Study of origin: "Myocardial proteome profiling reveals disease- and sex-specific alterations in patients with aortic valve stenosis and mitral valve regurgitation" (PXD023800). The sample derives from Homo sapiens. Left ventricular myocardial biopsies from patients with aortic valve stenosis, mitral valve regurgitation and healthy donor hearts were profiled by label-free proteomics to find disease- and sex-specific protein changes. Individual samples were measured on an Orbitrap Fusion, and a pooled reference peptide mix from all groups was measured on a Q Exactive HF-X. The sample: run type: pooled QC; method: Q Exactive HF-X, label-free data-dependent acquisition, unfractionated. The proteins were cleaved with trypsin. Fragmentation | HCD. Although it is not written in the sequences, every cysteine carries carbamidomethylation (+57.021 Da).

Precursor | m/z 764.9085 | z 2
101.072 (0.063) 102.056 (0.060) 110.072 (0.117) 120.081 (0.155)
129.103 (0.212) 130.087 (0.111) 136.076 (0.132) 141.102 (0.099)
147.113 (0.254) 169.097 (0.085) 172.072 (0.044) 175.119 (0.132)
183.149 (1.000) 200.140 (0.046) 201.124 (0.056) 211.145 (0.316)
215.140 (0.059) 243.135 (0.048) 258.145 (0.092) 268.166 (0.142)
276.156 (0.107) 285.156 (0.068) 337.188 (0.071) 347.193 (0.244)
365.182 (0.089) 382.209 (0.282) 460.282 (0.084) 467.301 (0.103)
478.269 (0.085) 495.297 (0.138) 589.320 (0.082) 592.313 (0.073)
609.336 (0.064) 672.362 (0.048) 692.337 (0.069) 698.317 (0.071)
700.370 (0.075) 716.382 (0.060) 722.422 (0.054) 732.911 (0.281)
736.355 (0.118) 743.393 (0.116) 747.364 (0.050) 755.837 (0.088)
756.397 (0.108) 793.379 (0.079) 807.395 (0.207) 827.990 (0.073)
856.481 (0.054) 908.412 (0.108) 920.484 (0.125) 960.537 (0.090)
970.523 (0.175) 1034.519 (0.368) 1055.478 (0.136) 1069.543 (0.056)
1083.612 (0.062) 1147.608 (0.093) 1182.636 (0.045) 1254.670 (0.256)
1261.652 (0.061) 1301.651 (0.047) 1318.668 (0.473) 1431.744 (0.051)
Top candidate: PIGNINLAM(ox)EIAEK
ID confidence: confident
Calculated mass: 1527.7967 Da
Precursor error: +3.8 ppm
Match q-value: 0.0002
Taxon: Homo sapiens
Specificity: one end was not made by the enzyme
Order not fixed by the main ion series: none
Assignments:
ion	m/z
immonium E	102.056
y1-H2O	129.103
y1-NH3	130.087
y1	147.113
int(GN)	172.072
a2	183.149
b2	211.145
int(EI-CO)	215.140
int(EI)	243.135
y2-H2O	258.145
b3	268.166
y2	276.156
int(IGN)	285.156
y3	347.193
b4-NH3	365.182
b4	382.209
y4	460.282
a5	467.301
b5-NH3	478.269
b5	495.297
y5	589.320
b6-NH3	592.313
b6	609.336
y6-CH4SO	672.362
y13++	716.382
b7	722.422
precursor-CH4SO++	732.911
y6	736.355
y7-CH4SO	743.393
precursor-NH3++	756.397
y7	807.395
y8-CH4SO	856.481
y8	920.484
y9-CH4SO	970.523
y9	1034.519
b10	1069.543
y10-CH4SO	1083.612
y10	1147.608
b11	1182.636
y12-CH4SO	1254.670
y11	1261.652
y12-NH3	1301.651
y12	1318.668
y13	1431.744